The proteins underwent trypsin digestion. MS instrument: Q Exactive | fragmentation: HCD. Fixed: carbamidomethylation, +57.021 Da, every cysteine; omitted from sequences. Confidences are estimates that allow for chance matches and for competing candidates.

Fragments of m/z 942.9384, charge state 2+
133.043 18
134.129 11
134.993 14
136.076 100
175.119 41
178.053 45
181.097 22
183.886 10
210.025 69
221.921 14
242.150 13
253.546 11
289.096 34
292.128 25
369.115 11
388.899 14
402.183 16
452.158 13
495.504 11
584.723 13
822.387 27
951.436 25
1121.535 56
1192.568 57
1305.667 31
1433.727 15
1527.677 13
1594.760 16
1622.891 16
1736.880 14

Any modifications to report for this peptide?
No modification to report.

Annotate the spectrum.
| m/z | ion |
|---|---|
| 175.119 | y1 +R |
| 822.387 | y6 |
| 951.436 | y7 +E |
| 1121.535 | y9 +GI |
| 1192.568 | y10 +A |
| 1305.667 | y11 +L |
| 1433.727 | y12 +Q |
| 292.128 | b2 +YQ |
| 452.158 | b3 +C |
| 242.150 | int QL |
| 289.096 | int QC |
| 402.183 | int CQL |
| 133.043 | immonium C(cam) |
| 136.076 | immonium Y |

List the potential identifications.
YQCQLAGIEWQFGER (prob. 99%)

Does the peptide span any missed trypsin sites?
None present.

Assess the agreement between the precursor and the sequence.
Calculated m/z: 942.9385; error: -0.1 ppm.

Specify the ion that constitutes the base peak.
m/z 136.076 is due to immonium Y, that is, the immonium ion of tyrosine.